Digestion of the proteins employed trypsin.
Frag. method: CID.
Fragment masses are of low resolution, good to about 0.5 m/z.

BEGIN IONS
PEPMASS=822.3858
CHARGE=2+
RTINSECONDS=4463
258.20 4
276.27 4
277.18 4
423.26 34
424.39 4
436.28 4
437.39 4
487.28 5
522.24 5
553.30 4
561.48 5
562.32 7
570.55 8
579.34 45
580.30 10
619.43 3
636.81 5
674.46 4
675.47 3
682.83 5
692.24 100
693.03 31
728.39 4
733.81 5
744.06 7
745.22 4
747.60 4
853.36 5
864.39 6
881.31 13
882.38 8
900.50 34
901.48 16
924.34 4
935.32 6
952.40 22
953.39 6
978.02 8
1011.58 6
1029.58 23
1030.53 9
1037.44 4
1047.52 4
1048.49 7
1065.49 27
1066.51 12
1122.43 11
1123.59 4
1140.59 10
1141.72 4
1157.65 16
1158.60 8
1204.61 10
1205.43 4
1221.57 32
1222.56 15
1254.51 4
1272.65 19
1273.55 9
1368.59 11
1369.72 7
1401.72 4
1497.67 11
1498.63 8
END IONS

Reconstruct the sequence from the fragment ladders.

Precursor m/z 822.3858, charge 2+, neutral mass 1642.757 Da.

The y series goes from the C-terminus, and its starting value is water plus a proton (19.018):
y2 276.27: +257.25 = tentatively A + W, or C(+57.02) + P, or E + K/Q, or R + T, order unknown
y3 423.26: +146.99 = F
y4 522.24: +98.98 = V
y5 579.34: +57.10 = G
y6 692.24: +112.90 = L/I
y8 900.50: +208.26 = tentatively A + H, order unknown
y9 1029.58: +129.08 = E
y10 1157.65: +128.07 = K/Q
y11 1272.65: +115.00 = D
Final y -> MH+: 371.11 = an unresolved gap

The b-ion series, read from the N-terminus, with a start of 1.007 (one proton):
b? 487.28: +486.27 = an unresolved gap
b? 881.31: +394.03 = an unresolved gap
b? 952.40: +71.09 = A
b? 1065.49: +113.09 = L/I
b? 1122.43: +56.94 = G
b? 1221.57: +99.14 = V
b? 1368.59: +147.02 = F
b? 1497.67: +129.08 = E
Subtracting water and the last b ion from MH+: 128.08 = K/Q

Between the cleavages of b 881.31 and y 900.50, by the precursor mass: 137.04 = H

Reading, N- to C-terminus: [371.11 Da]D(K/Q)EHALGVFE(K/Q) (unresolved stretches are given as masses). I and L are not distinguished.

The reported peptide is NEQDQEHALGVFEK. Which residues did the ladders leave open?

371.11 = NEQ (calculated 371.144)
The peptide's calculated mass is 1642.759 Da.

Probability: 99%
Matched peaks:
258.20 y2-H2O
276.27 y2
423.26 y3
424.39 y3 isotope
487.28 b4
522.24 y4
562.32 y5-NH3
579.34 y5
580.30 y5 isotope
636.81 y11 2+
674.46 y6-H2O
692.24 y6
853.36 a7
864.39 b7-NH3
881.31 b7
882.38 b7 isotope
900.50 y8
901.48 y8 isotope
935.32 b8-NH3
952.40 b8
953.39 b8 isotope
1011.58 y9-H2O
1029.58 y9
1030.53 y9 isotope
1037.44 a9
1047.52 b9-H2O
1048.49 b9-NH3
1065.49 b9
1066.51 b9 isotope
1122.43 b10
1123.59 b10 isotope
1140.59 y10-NH3
1141.72 y10-NH3 isotope
1157.65 y10
1158.60 y10 isotope
1204.61 b11-NH3
1205.43 b11-NH3 isotope
1221.57 b11
1222.56 b11 isotope
1272.65 y11
1273.55 y11 isotope
1368.59 b12
1369.72 b12 isotope
1497.67 b13
1498.63 b13 isotope